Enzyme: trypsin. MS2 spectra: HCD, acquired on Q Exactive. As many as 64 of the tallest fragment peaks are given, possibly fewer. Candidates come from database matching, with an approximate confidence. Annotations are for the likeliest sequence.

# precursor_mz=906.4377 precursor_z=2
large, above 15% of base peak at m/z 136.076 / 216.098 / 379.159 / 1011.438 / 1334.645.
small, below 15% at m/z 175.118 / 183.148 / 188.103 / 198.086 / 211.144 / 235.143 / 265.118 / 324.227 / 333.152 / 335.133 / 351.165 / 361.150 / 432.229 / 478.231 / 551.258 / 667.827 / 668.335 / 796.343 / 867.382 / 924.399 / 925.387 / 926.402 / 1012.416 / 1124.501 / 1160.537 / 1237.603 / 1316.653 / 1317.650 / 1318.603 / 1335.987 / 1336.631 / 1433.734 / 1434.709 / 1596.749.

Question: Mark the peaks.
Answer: y_1+ at 175.118, y_4+ at 551.258, y_6+ at 796.343, y_7+ at 867.382, y_8+ at 924.399, y_9+ at 1011.438, y_10+ at 1124.501, y_11+ at 1237.603, y_12+ at 1334.645, y_12++ at 667.827, y_13+ at 1433.734, b_2+ at 216.098, b_3+ at 379.159, b_4+ at 478.231, y_12-H2O+ at 1316.653, y_12-NH3+ at 1317.650, b_2-H2O+ at 198.086, b_3-H2O+ at 361.150, a_2+ at 188.103, a_3+ at 351.165, internal PI-CO at 183.148, internal PI at 211.144, internal TY at 265.118, internal PIL at 324.227, imm. Y at 136.076

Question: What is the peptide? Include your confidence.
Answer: NTYVPILSGANMNFDR (firm)

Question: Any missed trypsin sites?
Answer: None.